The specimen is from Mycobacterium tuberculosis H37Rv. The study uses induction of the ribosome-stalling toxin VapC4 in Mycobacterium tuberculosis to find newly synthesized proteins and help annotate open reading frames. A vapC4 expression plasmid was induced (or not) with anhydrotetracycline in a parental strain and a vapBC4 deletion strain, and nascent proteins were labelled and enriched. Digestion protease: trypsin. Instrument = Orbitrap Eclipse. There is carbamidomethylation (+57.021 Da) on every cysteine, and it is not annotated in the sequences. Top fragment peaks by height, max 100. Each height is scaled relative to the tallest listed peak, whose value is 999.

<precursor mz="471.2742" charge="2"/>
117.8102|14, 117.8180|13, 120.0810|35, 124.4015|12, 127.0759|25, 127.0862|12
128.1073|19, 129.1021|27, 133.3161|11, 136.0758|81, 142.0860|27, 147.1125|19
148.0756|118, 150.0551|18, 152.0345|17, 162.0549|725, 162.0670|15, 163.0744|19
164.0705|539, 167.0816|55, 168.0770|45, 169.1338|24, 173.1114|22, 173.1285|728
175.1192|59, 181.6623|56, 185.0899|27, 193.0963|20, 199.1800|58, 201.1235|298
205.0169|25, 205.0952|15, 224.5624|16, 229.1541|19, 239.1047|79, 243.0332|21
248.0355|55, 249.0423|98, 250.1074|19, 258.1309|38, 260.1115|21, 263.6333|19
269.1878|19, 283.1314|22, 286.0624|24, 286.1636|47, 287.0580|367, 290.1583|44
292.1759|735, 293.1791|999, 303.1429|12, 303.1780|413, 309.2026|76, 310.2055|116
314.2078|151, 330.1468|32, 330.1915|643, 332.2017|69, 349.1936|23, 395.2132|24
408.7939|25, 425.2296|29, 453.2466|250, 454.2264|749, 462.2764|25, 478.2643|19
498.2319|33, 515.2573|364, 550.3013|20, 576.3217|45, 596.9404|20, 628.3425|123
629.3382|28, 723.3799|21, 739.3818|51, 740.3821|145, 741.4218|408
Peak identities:
mz,ion
173.13,a2
175.12,y1
201.12,b2
258.13,y4^2
303.18,y2
314.21,b3
454.23,int(IPDQ)
498.23,y4-NH3
515.26,y4
628.34,y5
741.42,y6
Best match: TVLIPDQR (very high)
Mods: none
Chemical formula: C41H72N12O13
Calculated monoisotopic mass: 940.5342 Da
Precursor error: -0.4 ppm
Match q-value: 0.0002
Precursor neutral mass: 940.534 Da